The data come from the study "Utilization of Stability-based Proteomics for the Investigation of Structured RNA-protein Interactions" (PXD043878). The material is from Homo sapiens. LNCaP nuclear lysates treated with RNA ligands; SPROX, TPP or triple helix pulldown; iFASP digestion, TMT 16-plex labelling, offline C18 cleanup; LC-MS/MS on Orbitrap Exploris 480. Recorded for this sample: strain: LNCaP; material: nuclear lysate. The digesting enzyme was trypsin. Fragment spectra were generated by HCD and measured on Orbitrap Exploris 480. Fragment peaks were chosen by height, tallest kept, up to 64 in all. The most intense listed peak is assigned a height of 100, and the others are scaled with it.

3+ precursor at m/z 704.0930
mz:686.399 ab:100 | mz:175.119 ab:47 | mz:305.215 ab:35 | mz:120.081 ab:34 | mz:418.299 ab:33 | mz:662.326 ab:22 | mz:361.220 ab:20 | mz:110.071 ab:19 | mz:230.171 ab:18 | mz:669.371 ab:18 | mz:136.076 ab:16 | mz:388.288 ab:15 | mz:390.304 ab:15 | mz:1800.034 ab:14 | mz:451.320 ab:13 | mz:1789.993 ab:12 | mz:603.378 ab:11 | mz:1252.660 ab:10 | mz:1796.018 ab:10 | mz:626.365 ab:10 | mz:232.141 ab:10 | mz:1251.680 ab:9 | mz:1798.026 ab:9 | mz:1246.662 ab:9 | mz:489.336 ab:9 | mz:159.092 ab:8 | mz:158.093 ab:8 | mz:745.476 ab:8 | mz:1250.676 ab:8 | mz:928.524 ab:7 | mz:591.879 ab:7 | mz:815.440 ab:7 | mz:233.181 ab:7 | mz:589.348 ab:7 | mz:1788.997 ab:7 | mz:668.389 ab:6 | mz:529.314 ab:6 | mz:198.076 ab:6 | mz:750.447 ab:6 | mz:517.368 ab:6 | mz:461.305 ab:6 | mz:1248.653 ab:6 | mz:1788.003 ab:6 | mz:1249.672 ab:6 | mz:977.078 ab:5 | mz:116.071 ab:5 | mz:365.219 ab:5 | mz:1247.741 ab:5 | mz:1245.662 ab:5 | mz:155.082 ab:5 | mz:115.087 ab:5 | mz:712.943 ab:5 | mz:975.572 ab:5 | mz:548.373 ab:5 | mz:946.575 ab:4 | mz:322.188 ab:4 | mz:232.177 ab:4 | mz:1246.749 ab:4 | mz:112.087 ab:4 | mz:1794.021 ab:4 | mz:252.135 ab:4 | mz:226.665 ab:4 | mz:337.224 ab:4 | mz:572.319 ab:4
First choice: [+304.2071]-IANFK[+304.2071]IEPPGLFR (almost certain)
Chemical formula: C88[13C]14H162N20[15N]4O23; Calculated mass: 2109.2596 Da; Precursor mass error: -1.1 ppm; Intensity explained: 51%; Bonds covered: 10 of 12; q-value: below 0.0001; From protein: DNA topoisomerase 1 (TOP1, P11387); Protein's organism: Homo sapiens
Identified fragments: [(112.087, "Imm-R-NH3"), (120.081, "Imm-F"), (155.082, "PG internal"), (158.093, "y_1-NH3"), (175.119, "y_1"), (252.135, "PPG internal"), (305.215, "whole tag"), (322.188, "y_2"), (365.219, "PPGL internal"), (390.304, "a_1"), (418.299, "b_1"), (489.336, "b_2"), (572.319, "y_5-NH3"), (589.348, "y_5"), (591.879, "b_5²⁺"), (603.378, "b_3"), (669.371, "y_6-NH3"), (686.399, "y_6"), (712.943, "b_7²⁺"), (750.447, "b_4"), (815.440, "y_7"), (928.524, "y_8")]